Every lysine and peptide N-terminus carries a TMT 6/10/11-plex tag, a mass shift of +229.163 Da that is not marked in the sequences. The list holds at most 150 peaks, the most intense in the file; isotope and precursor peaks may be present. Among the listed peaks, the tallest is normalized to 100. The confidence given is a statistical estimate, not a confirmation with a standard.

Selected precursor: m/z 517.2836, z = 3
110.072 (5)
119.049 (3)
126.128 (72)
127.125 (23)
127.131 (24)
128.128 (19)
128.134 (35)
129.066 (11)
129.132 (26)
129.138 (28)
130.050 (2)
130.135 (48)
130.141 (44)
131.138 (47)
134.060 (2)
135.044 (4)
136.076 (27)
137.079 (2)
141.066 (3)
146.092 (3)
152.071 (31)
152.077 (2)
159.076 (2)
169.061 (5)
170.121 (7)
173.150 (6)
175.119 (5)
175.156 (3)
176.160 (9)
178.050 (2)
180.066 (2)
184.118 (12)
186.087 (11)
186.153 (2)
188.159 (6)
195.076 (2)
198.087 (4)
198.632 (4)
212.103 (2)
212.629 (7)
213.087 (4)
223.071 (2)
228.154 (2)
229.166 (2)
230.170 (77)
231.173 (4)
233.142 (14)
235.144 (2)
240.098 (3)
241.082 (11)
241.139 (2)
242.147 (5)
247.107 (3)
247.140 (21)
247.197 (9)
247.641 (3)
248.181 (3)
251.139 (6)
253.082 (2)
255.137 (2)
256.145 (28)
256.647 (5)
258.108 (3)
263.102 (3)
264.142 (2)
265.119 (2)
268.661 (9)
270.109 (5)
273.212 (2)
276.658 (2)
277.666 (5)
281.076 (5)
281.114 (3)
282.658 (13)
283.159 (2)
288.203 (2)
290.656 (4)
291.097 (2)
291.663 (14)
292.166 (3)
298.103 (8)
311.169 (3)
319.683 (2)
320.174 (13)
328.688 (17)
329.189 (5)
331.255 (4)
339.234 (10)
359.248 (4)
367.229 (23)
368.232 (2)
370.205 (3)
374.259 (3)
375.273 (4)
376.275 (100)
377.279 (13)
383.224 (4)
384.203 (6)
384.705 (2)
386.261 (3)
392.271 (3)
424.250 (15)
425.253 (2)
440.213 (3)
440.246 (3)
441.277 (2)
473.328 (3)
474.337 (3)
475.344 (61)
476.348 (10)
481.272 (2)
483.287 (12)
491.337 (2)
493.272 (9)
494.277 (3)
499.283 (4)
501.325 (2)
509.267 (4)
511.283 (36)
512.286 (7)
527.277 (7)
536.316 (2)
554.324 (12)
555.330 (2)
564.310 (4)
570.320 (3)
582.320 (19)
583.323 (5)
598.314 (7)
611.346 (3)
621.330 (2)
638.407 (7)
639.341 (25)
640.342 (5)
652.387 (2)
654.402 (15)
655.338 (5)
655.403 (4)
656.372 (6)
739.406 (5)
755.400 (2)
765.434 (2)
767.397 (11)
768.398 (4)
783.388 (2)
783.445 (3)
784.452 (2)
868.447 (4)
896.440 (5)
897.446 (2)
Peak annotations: none made
Peptide call: no peptide assigned
Observed mass: 1548.829 Da

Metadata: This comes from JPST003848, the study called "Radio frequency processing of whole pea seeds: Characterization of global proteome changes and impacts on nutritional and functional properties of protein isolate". The sample is from Lathyrus oleraceus subsp. oleraceus. Conditions of this sample: material: seed protein isolate. Digestion: trypsin. Precursors were fragmented using HCD; instrument: Q Exactive.